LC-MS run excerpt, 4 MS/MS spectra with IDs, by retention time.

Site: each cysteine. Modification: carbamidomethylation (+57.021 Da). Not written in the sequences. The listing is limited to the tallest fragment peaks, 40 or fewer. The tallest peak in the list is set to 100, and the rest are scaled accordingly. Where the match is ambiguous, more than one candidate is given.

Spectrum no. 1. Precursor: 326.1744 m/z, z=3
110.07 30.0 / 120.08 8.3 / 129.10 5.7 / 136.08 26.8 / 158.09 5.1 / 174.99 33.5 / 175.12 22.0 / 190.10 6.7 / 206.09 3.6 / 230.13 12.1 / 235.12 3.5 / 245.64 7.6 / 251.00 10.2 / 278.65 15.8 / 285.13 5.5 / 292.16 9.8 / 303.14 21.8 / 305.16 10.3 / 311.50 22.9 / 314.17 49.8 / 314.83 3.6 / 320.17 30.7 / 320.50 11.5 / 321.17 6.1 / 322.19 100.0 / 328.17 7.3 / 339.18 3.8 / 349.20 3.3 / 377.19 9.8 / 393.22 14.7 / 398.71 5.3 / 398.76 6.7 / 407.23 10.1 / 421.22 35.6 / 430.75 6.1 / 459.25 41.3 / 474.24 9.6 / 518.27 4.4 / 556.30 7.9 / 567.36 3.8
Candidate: YRTPHFR - very high
Mods: none; Elemental formula: C45H65N15O10; Explained intensity: 68%; Order not fixed by the main ion series: none
Peak annotations: 110.07 = imm. H, 120.08 = imm. F, 136.08 = imm. Y, 158.09 = y1-NH3, 175.12 = y1, 230.13 = y3²⁺, 235.12 = int PH, 278.65 = y4²⁺, 285.13 = int HF, 303.14 = b2-NH3, 305.16 = y2-NH3, 320.17 = b2, 320.50 = p-NH3³⁺, 322.19 = y2, 328.17 = b5²⁺, 393.22 = a3, 398.71 = y6-NH3²⁺, 407.23 = y6²⁺, 421.22 = b3, 459.25 = y3, 518.27 = b4, 556.30 = y4

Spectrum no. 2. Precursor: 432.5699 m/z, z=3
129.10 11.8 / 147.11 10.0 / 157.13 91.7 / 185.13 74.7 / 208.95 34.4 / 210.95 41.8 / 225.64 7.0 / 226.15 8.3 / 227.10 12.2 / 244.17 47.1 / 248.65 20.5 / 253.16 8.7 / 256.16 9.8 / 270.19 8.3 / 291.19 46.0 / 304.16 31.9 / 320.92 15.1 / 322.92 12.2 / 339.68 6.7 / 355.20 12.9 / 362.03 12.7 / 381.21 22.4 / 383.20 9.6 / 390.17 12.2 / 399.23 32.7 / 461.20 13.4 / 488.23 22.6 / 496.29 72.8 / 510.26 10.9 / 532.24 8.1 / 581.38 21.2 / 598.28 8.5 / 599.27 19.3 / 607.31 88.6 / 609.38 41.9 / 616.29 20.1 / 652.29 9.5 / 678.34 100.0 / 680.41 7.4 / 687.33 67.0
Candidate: LREPIAQDQ(deam)PK - very high
Mods: deamidation on Q9; Elemental formula: C56H94N16O19; Explained intensity: 41%; Order not fixed by the main ion series: L1-R2, D8-Q9
Peak annotations: 129.10 = y1-H2O, 147.11 = y1, 226.15 = y2-H2O, 244.17 = y2, 248.65 = b4²⁺, 253.16 = b2-NH3, 270.19 = b2, 355.20 = y3-H2O, 383.20 = int REP, 399.23 = b3, 488.23 = y4, 496.29 = b4, 581.38 = a5, 598.28 = y5-H2O, 599.27 = y5-NH3, 609.38 = b5, 616.29 = y5, 680.41 = b6, 687.33 = y6

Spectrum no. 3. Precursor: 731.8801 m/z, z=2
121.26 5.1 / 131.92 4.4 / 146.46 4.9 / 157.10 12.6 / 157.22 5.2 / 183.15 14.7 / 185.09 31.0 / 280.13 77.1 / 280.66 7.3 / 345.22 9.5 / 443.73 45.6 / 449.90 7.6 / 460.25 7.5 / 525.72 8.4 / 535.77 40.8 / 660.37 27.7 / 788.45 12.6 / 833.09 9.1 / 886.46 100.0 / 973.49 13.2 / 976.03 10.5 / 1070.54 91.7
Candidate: (pyro)-QAPLPSPESLDLGR - very high
Mods: cyclisation to pyroglutamate on the N-terminus; Elemental formula: C64H103N17O22; Explained intensity: 84%; Order not fixed by the main ion series: Q1-P3, P7-E8, S9-L10, L12-R14
Peak annotations: 157.10 = int PS-CO, 185.09 = int PS, 280.13 = b3, 345.22 = y3, 443.73 = y8²⁺, 460.25 = y4, 535.77 = y10²⁺, 660.37 = y6, 886.46 = y8, 973.49 = y9, 1070.54 = y10

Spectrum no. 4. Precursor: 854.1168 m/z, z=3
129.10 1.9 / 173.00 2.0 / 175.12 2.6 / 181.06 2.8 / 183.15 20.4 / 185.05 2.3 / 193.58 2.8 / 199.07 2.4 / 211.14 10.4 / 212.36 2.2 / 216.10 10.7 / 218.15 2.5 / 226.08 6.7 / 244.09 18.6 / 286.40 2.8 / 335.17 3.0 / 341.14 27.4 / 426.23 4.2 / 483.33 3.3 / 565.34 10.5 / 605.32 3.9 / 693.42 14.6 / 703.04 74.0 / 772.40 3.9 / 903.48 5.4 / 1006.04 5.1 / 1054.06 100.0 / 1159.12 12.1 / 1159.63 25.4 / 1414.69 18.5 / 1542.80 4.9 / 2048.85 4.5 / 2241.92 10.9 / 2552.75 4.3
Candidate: NEPIPPSALVKPNANDAQVLMWR - high
Mods: none; Elemental formula: C114H182N32O33S; Explained intensity: 55%; Order not fixed by the main ion series: N1-E2, P5-K11, P12-D16, A17-V19, L20-W22
Peak annotations: 175.12 = y1, 183.15 = int PI-CO, 211.14 = int PI, 216.10 = a2, 226.08 = b2-H2O, 244.09 = b2, 341.14 = b3, 605.32 = y4, 903.48 = y7, 1054.06 = y19²⁺, 1159.12 = y21²⁺, 1414.69 = y12

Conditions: organism=Homo sapiens. Digestion: trypsin. Fragmented using HCD.